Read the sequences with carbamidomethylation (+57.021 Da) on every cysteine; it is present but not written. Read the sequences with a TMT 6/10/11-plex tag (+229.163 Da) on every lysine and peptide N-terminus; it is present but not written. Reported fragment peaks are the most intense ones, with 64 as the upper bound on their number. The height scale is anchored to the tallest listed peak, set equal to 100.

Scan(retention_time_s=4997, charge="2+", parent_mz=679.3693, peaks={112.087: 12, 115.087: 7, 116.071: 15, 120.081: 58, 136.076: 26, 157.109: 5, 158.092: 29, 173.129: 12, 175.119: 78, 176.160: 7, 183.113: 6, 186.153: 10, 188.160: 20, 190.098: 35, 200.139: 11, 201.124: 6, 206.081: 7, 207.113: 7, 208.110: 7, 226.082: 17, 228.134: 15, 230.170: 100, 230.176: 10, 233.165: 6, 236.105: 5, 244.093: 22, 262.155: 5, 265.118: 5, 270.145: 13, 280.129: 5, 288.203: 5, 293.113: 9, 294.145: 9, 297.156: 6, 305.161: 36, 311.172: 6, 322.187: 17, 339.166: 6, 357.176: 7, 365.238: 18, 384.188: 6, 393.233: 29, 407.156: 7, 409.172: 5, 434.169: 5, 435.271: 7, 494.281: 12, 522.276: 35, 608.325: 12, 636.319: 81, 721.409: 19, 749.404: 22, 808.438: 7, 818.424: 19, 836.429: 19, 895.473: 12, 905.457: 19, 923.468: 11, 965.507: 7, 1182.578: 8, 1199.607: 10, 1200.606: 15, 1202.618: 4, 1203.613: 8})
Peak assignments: 175.119 y1 +R; 322.187 y2 +F; 435.271 y3 +I; 965.507 y8; 393.233 b1 +Y; 522.276 b2 +E; 636.319 b3 +N; 749.404 b4 +L; 836.429 b5 +S; 923.468 b6 +S; 157.109 y1-H2O; 158.092 y1-NH3; 305.161 y2-NH3; 818.424 b5-H2O; 905.457 b6-H2O; 365.238 a1; 494.281 a2; 608.325 a3; 721.409 a4; 808.438 a5; 895.473 a6; 173.129 internal LS-CO; 183.113 internal LS-H2O; 200.139 internal NL-CO; 201.124 internal LS; 226.082 internal EN-H2O; 228.134 internal NL; 244.093 internal EN; 339.166 internal ENL-H2O; 357.176 internal ENL; 112.087 imm. R-NH3; 120.081 imm. F; 136.076 imm. Y; 230.170 cleaved tag
Proposed peptide: YENLSSIFR (confidence 0.99)
Mods: only the fixed ones; Chemical formula: C59[13C]4H97N14[15N]O18; Calculated monoisotopic mass: 1356.7241 Da; Mass error: -0.0 ppm; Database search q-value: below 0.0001; Protein match: DNA polymerase delta subunit 2 (PolD2, Q9W088); Measured neutral mass: 1356.724 Da; Order not shown by the fragments: none

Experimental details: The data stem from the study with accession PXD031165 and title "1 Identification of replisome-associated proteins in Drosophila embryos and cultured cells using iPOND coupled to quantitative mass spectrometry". The specimen is from Drosophila melanogaster. Recorded for this sample: material: whole embryos; time: 3-5 h after egg laying (post-MZT); extract: iPOND streptavidin pull-down of EdU-labelled nascent chromatin; multiplexed conditions: EdU pulse and thymidine chase replicates. Protease: trypsin. Peptides were fragmented with HCD.